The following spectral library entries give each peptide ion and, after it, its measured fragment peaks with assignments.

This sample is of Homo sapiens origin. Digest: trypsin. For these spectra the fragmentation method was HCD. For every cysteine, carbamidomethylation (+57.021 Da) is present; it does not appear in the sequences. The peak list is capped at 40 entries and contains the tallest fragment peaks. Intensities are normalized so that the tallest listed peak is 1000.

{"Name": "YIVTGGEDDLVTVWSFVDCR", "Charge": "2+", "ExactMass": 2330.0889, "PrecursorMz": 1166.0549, "ms2": [[136.076,354,"imm. Y"],[175.120,107,"y(1)+"],[201.124,122,"int VT"],[227.104,96],[249.161,683,"a(2)+"],[274.122,74,"int WS"],[277.156,693,"b(2)+"],[326.172,92],[335.151,772,"y(2)+"],[376.224,134,"b(3)+"],[450.178,181,"y(3)+"],[460.169,70],[477.273,71,"b(4)+"],[549.246,113,"y(4)+"],[557.185,78],[566.311,99],[575.197,117],[653.344,81],[670.271,90],[688.279,77],[696.315,162,"y(5)+"],[769.339,124],[783.348,490,"y(6)+"],[787.349,159],[950.414,111,"b(9)+"],[969.428,1000,"y(7)+"],[1063.495,73,"b(10)+"],[1068.497,295,"y(8)+"],[1169.545,836,"y(9)+"],[1268.613,348,"y(10)+"],[1375.662,68],[1381.702,129,"y(11)+"],[1489.703,110],[1496.724,118,"y(12)+"],[1602.784,76],[1603.787,97],[1611.755,128,"y(13)+"],[1797.818,97,"y(15)+"],[1854.843,151,"y(16)+"],[1955.891,153,"y(17)+"]]}
Match probability: 99%